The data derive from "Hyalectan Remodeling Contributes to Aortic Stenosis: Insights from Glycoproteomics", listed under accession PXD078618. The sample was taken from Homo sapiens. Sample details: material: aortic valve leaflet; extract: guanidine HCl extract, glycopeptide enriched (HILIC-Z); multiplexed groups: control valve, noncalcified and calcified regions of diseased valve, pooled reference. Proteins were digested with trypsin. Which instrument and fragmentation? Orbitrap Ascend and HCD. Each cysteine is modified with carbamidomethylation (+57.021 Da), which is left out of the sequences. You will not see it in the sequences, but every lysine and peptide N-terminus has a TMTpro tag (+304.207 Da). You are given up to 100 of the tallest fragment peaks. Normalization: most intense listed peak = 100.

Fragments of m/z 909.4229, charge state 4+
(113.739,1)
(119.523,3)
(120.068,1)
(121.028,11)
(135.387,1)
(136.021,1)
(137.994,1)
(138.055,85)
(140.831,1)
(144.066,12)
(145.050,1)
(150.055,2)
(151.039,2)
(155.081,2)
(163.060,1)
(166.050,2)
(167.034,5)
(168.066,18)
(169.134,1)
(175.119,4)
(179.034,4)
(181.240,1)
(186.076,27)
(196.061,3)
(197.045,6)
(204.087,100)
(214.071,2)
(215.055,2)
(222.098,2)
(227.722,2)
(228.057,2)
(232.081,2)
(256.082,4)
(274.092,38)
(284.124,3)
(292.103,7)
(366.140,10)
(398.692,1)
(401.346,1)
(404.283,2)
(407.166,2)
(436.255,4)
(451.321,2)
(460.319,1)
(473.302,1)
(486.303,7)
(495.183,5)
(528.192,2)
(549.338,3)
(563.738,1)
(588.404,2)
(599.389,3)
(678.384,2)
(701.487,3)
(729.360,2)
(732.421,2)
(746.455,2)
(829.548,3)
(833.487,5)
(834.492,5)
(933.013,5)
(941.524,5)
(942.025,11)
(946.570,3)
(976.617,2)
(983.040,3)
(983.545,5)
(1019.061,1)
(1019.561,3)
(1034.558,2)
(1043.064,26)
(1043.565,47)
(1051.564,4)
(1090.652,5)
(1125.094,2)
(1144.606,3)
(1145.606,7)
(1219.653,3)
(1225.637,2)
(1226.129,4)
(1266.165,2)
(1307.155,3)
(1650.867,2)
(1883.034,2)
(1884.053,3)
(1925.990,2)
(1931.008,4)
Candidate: MIEN[+1751.6242]GSLSFLPTLR at M+1
How sure: fairly high, 90%
Formula: C145[13C]7H250N24[15N]2O72S
Calculated mass: 3632.6597 Da
Explained intensity: 73%
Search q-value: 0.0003
Protein: Biglycan (BGN, P21810)
Species: Homo sapiens
Residues the ladder does not order: N4-S6, P11-L13
Peak labels: 175.119 [y1] | 486.303 [y4] | 599.389 [y5] | 746.455 [y6] | 833.487 [y7] | 946.570 [y8] | 436.255 [b1] | 549.338 [b2] | 678.384 [b3] | 138.055 [ox HexNAc fragment] | 144.066 [ox HexNAc fragment] | 168.066 [ox HexNAc-2H2O] | 186.076 [ox HexNAc-H2O] | 204.087 [ox HexNAc] | 274.092 [ox NeuAc-H2O] | 292.103 [ox NeuAc] | 366.140 [ox HexHexNAc] | 528.192 [ox Hex2HexNAc] | 941.524 [Y0(2+)] | 1043.064 [Y1(2+)] | 1144.606 [Y2(2+)] | 1225.637 [Y3(2+)] | 834.492 [y7+i] | 942.025 [Y0(2+)+i] | 1043.565 [Y1(2+)+i] | 1226.129 [Y3(2+)+i]